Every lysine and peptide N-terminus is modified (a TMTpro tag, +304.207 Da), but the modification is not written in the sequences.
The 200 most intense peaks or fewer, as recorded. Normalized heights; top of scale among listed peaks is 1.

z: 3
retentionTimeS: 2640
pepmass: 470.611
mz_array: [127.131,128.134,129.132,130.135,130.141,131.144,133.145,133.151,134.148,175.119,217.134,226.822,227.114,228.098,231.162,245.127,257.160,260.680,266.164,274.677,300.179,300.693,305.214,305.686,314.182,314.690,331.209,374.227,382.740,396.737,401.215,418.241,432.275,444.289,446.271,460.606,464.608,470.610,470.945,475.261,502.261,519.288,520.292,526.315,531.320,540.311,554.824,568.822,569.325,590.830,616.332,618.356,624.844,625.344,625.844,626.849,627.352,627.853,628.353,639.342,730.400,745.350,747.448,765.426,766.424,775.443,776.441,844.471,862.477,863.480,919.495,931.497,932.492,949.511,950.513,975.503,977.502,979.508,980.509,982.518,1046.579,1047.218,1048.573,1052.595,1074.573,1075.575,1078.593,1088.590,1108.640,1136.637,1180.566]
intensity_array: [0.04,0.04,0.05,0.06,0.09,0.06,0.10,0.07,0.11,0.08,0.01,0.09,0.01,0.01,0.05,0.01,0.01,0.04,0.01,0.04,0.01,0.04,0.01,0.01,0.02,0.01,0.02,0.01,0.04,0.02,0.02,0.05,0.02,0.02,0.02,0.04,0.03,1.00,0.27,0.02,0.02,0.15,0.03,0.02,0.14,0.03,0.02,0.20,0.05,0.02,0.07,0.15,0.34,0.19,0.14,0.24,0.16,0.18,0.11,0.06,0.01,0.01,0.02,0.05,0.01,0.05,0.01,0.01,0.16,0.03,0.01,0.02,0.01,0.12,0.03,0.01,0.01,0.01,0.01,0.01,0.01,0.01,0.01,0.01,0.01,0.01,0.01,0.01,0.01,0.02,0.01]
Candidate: RSPFVTSGVR
Posterior probability: 99%
Close rivals: n/a
Mods: only the fixed ones
Chemical formula: C56[13C]7H105N17[15N]2O17
Explained intensity: 64%
Bond coverage: 9 of 9
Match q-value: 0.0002
Species: Bdellovibrio bacteriovorus
Observed mass: 1408.811 Da
Marked peaks:
- 127.131: reporter ion
- 128.134: reporter ion
- 129.132: reporter ion
- 130.135: reporter ion
- 130.141: reporter ion
- 131.144: reporter ion
- 133.145: reporter ion
- 133.151: reporter ion
- 134.148: reporter ion
- 175.119: y1
- 217.134: internal-PF-CO
- 231.162: b1++
- 245.127: internal-PF
- 257.160: y2-NH3
- 266.164: b2-NH3++
- 274.677: b2++
- 305.214: tag ion
- 314.182: y3-NH3
- 314.690: b3-NH3++
- 331.209: y3
- 396.737: b4++
- 401.215: y4-NH3
- 418.241: y4
- 446.271: b5++
- 464.608: parent-H2O+++
- 470.610: parent+++
- 470.945: parent+++ isotope
- 475.261: y9++
- 502.261: y5-NH3
- 519.288: y5
- 520.292: y5 isotope
- 531.320: b2-NH3
- 540.311: b7++
- 568.822: b8++
- 569.325: b8++ isotope
- 618.356: y6
- 765.426: y7
- 766.424: y7 isotope
- 775.443: b4-NH3
- 776.441: b4-NH3 isotope
- 844.471: y8-H2O
- 862.477: y8
- 863.480: y8 isotope
- 931.497: y9-H2O
- 932.492: y9-H2O isotope
- 949.511: y9
- 950.513: y9 isotope
- 1108.640: a8
- 1136.637: b8

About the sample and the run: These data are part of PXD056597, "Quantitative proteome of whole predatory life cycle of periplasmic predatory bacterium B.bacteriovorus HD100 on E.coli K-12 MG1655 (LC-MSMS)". The analysed material came from Bdellovibrio bacteriovorus HD100. Experimental condition: strain: HD100 and K-12 MG1655; material: cell pellet; genotype: wild type; medium: Ca/HEPES buffer. The protein sample was treated with trypsin for digestion. The mass spectrometer used for acquisition was Orbitrap Fusion Lumos.